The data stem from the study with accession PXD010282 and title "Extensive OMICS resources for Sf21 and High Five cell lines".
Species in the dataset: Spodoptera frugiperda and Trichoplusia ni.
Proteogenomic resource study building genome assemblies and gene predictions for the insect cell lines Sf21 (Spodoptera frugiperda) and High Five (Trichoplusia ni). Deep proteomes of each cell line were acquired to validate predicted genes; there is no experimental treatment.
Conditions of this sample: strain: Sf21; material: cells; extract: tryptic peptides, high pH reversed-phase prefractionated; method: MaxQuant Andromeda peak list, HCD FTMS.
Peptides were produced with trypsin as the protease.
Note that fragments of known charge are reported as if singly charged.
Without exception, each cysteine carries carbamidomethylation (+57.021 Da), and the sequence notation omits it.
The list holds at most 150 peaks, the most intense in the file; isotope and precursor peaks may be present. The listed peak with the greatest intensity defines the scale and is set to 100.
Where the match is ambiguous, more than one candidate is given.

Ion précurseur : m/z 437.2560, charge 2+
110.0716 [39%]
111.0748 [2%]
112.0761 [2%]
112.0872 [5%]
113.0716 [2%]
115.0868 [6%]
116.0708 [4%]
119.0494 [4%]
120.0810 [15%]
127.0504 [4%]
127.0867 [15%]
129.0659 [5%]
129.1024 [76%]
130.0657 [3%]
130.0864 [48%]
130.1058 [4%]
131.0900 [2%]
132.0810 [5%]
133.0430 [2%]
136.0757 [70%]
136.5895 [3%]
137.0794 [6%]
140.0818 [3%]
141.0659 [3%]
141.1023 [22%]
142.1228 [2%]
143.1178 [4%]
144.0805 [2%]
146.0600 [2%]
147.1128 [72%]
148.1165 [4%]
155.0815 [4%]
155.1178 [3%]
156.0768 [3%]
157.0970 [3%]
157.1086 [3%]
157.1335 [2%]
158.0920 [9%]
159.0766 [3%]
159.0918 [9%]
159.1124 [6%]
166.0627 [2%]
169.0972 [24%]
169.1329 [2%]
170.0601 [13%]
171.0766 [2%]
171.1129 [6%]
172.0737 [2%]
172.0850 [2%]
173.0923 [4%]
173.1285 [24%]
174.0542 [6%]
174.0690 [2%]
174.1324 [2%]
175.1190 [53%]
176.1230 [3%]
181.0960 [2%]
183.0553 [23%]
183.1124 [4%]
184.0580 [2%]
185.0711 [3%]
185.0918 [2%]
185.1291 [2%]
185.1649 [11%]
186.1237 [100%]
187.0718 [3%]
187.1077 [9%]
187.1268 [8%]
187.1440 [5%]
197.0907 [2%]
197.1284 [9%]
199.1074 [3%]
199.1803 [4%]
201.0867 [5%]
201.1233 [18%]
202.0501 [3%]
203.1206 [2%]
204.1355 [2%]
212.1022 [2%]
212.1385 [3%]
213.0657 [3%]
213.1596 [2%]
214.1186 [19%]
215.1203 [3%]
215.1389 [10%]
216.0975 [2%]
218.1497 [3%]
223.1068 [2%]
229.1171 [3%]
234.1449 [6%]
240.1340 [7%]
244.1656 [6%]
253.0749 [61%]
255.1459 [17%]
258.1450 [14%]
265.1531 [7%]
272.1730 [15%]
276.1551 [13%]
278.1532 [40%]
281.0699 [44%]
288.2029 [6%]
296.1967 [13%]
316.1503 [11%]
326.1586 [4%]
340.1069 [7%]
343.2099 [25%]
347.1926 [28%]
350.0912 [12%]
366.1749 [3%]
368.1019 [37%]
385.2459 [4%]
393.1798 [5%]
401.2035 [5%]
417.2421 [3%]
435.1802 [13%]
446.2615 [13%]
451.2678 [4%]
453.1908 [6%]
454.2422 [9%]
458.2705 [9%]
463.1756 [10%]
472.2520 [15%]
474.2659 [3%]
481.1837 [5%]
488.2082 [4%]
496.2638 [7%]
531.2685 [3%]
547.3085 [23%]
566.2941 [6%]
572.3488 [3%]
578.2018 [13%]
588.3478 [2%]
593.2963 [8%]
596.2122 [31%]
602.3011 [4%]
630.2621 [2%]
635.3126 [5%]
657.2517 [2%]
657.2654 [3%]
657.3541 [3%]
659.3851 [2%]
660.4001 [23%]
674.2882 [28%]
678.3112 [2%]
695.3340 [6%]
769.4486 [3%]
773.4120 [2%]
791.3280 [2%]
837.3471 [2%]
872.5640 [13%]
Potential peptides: {"NVITVAEK": "99%"}
Elemental formula: C38H68N10O13; Mass error: +0.8 ppm; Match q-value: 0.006
What each peak is: [(147.1128, "y1 +K"), (276.1551, "y2 +E"), (347.1926, "y3 +A"), (446.2615, "y4 +V"), (547.3085, "y5 +T"), (214.1186, "b2 +NV"), (129.1024, "y1-H2O"), (130.0864, "y1-NH3"), (258.1450, "y2-H2O"), (265.1531, "y5-H2O^2"), (197.0907, "b2-NH3"), (186.1237, "a2"), (385.2459, "ITVA internal"), (401.2035, "TVAE internal"), (130.1058, "y1-H2O isotope"), (131.0900, "y1-NH3 isotope"), (148.1165, "y1 isotope"), (187.1268, "a2 isotope"), (215.1203, "b2 isotope")]